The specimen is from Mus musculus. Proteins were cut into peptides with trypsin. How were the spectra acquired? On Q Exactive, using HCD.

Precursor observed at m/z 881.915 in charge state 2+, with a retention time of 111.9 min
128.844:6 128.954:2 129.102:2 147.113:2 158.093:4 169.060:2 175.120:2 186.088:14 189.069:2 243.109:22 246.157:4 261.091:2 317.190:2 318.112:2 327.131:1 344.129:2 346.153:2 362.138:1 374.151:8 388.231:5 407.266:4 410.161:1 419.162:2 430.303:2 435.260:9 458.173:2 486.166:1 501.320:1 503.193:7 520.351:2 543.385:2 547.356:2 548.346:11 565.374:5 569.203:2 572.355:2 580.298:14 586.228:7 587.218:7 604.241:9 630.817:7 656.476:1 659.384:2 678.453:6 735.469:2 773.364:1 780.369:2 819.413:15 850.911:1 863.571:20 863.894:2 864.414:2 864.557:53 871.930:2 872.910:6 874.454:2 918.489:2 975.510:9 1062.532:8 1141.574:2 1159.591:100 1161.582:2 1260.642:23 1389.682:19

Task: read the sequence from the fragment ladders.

For the precursor at m/z 881.915 in charge state 2+, the neutral mass is 1761.815 Da.

y series, reading in from the C-terminus, initial value water plus a proton (19.018):
y1 175.120: +156.102 = R
y2 246.157: +71.037 = A
y3 317.190: +71.033 = A
y4 388.231: +71.041 = A
y5 501.320: +113.089 = L/I
y6 572.355: +71.035 = A
y7 659.384: +87.029 = S
y8 819.413: +160.029 = C(+57.02)
y9 918.489: +99.076 = V
y10 975.510: +57.021 = G
y11 1062.532: +87.022 = S
y12 1159.591: +97.059 = P
y13 1260.642: +101.051 = T
y14 1389.682: +129.040 = E
From: last y ion; to: whole peptide (MH+); difference: 373.14 = an open gap

The b series goes from the N-terminus, and its starting value is a proton (1.007):
b2 186.088: +185.081 = possibly A + N, or G + Q (order not shown)
b3 243.109: +57.021 = G
b4 374.151: +131.042 = M
b5 503.193: +129.042 = E
b6 604.241: +101.048 = T

Together the steps give (185.081 Da)GMETPSGVC[Carbamidomethyl]SALAAAR, with each open stretch written as its mass. Each L may be isoleucine.

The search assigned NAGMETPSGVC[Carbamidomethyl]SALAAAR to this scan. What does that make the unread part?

185.081 = NA (calculated 185.080)
Whole peptide: calculated 1761.814 Da, measured 1761.815.

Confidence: very high
What each peak is: y1 = 175.120, y2 = 246.157, y3 = 317.190, y4 = 388.231, y5 = 501.320, y6 = 572.355, y7 = 659.384, y8 = 819.413, y9 = 918.489, y10 = 975.510, y11 = 1062.532, y12 = 1159.591, y12++ = 580.298, y13 = 1260.642, y13++ = 630.817, y14 = 1389.682, b2 = 186.088, b3 = 243.109, b4 = 374.151, b5 = 503.193, b6 = 604.241, y12-H2O = 1141.574, y16-H2O++ = 780.369, b2-NH3 = 169.060, b5-NH3 = 486.166, b6-H2O = 586.228, b6-NH3 = 587.218, a2 = 158.093, a4 = 346.153, prec-H2O++ = 872.910, GM internal = 189.069, ME internal = 261.091, GME internal = 318.112, MET-H2O internal = 344.129, MET internal = 362.138, GMET internal = 419.162